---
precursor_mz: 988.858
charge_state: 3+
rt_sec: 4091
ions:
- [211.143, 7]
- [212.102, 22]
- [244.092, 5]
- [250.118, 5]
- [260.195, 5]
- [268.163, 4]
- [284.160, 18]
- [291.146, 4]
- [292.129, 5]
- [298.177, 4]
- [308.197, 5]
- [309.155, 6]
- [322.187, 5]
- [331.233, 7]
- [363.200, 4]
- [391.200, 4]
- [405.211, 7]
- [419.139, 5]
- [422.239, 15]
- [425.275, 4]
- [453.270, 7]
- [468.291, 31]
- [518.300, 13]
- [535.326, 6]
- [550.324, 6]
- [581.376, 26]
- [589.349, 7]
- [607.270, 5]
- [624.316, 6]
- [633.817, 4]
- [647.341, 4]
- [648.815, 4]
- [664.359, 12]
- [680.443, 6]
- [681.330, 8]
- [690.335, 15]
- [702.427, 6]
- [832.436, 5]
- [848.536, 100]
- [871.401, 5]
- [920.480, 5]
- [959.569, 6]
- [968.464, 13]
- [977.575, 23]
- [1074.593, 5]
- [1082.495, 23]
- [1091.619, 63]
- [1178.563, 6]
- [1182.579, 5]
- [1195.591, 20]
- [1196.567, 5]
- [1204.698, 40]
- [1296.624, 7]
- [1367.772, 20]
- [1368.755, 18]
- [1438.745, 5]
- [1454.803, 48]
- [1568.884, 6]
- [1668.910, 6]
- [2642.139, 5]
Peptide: NPPILESTDDLTTLSYLNEPAVLHAIK
Assignment confidence: 99%
PTMs: none
Chemical formula: C133H214N32O44
Bonds covered: 19 of 26
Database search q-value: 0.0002
Protein: Myosin-4 (MYO4, P32492)
Protein positions: 66-92
Protein's organism: Saccharomyces cerevisiae
Precursor neutral mass: 2963.552 Da
Order not fixed by the main ion series: N1-P2, S7-D10, T13-L14, P20-A21, I26-K27
Annotation: 211.143 internal-PI, 212.102 b2+, 244.092 internal-NE, 260.195 y2+, 268.163 internal-PAV, 291.146 b3-H2O+, 292.129 b3-NH3+, 308.197 internal-PPI, 309.155 b3+, 322.187 internal-LHA, 331.233 y3+, 405.211 b4-NH3+, 419.139 internal-STDD, 422.239 b4+, 453.270 internal-PILE, 468.291 y4+, 518.300 b5-NH3+, 535.326 b5+, 550.324 internal-PPILE, 581.376 y5+, 647.341 b6-NH3+, 664.359 b6+, 680.443 y6+, 848.536 y8+, 959.569 y9-H2O+, 977.575 y9+, 1074.593 y10-NH3+, 1082.495 b10+, 1091.619 y10+, 1178.563 b11-NH3+, 1195.591 b11+, 1204.698 y11+, 1296.624 b12+, 1367.772 y12+, 1454.803 y13+, 1668.910 y15+

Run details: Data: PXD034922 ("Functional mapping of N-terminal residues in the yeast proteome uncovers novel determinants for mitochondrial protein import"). The sample was prepared from Saccharomyces cerevisiae. The sample: strain: BY4741; material: cells; genotype: ARD1-protein A tagged; treatment: bait Ard1p (NatA); extract: IgG affinity purification of translating ribosomes (sel-TRAP). Proteolytic enzyme: trypsin. Fragmentation was carried out by HCD, with Q Exactive as the instrument.